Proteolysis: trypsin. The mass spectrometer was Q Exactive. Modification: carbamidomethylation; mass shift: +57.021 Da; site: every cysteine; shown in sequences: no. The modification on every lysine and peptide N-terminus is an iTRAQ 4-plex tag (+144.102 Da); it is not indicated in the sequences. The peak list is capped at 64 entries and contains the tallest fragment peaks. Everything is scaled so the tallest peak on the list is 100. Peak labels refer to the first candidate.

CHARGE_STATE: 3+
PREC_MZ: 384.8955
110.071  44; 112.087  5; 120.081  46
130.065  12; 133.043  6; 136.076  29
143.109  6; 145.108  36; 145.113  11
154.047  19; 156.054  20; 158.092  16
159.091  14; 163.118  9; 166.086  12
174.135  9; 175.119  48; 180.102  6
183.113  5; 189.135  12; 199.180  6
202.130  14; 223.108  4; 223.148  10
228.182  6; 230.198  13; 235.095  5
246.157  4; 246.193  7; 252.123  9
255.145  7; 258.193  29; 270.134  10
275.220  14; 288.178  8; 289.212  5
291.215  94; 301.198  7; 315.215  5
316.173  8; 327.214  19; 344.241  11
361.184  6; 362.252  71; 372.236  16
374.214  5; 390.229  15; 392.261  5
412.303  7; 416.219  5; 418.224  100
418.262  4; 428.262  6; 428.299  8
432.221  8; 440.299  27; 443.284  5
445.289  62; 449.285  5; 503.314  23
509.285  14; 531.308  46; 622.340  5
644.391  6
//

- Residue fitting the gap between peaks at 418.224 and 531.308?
  The residue mass of leucine or isoleucine (L/I) is 113.084, which matches the gap of 113.084.

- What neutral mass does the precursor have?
  Neutral mass = 3 × (m/z − 1.00728) = 1151.665 Da.

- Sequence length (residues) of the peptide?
  A total of 7 residues.

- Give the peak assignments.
  291.215 [y1 +K] | 362.252 [y2 +A] | 509.285 [y3 +M(ox)] | 255.145 [y3^2+] | 258.193 [b1 +L] | 418.224 [b2 +C] | 531.308 [b3 +L] | 644.391 [b4 +I] | 344.241 [y2-18] | 445.289 [y3-64] | 223.148 [y3-64^2+] | 230.198 [a1] | 390.229 [a2] | 503.314 [a3] | 133.043 [Imm-C(cam)] | 145.108 [tag ion]

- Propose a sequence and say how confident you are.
  * LCLIM(ox)AK [high]

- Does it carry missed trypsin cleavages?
  Missed sites: 0.